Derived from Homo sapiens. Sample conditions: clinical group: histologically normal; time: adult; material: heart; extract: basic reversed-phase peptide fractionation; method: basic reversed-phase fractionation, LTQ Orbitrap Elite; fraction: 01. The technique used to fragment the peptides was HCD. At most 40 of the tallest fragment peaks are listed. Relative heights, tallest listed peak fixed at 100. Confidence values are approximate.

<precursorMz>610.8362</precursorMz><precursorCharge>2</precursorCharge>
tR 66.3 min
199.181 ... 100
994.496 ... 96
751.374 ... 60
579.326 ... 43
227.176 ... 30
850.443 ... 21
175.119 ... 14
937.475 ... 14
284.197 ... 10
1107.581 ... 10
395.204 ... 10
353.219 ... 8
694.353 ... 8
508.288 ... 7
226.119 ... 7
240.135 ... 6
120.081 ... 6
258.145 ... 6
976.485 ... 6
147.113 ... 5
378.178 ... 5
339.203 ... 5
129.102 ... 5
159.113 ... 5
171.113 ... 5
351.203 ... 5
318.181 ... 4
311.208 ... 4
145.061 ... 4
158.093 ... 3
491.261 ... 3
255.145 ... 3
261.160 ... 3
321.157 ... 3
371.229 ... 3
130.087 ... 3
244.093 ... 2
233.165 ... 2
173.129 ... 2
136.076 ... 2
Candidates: {"LLGSVGDALGYR": "99%"}
Formula: C54H89N15O17; Monoisotopic mass: 1219.6561 Da; Precursor mass error: +1.4 ppm; Matched intensity: 89%; Cleavages seen: 10 of 11; Protein: Inactive ADP-ribosyltransferase ARH2 (ADPRHL1, Q8NDY3); Protein positions: 9-20
Fragment ions: imm(Y) at 136.076, int. GS at 145.061, y1-NH3 at 158.093, int. LG at 171.113, y1 at 175.119, a2 at 199.181, b2 at 227.176, int. LGS-H2O at 240.135, int. GDA at 244.093, int. LGS at 258.145, b3 at 284.197, y2-NH3 at 321.157, b4-H2O at 353.219, b4 at 371.229, y3-NH3 at 378.178, y3 at 395.204, y4-NH3 at 491.261, y4 at 508.288, y5 at 579.326, y6 at 694.353, y7 at 751.374, y8 at 850.443, y9 at 937.475, y10-H2O at 976.485, y10 at 994.496, y11 at 1107.581